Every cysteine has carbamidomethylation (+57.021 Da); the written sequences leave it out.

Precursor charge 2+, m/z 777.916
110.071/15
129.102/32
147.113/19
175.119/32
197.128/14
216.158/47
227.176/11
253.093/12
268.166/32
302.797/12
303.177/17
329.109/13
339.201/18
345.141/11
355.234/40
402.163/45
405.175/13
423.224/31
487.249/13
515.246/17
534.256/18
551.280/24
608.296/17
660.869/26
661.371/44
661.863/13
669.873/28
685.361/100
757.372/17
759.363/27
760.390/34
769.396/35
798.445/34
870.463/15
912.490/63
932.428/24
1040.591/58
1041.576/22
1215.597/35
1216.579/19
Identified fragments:
y1	175.119
PV internal	197.128
y3	303.177
b3	345.141
b4	402.163
a5	487.249
b5	515.246
y13-H2O++	660.869
y13-NH3++	661.371
y13++	669.873
y7	685.361
b7	757.372
parent-NH3++	769.396
y8	798.445
b8	870.463
y9	912.490
y10	1040.591
Likeliest peptide: TDQGIKNLPVGEAGR
Chance of being right: 0.99
Calculated mass: 1553.8162 Da; Cleavages seen: 9 of 14; Protein's organism: Mus musculus; Residues whose order the peaks leave open: T1-D2, P9-E12, A13-G14

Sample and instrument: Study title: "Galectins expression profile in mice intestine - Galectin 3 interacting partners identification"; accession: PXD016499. Organism(s): Mus musculus. Sample details: strain: C57BL/6; material: jejunum enterocytes. Peptides were produced with trypsin as the protease. Note that fragmentation was by HCD.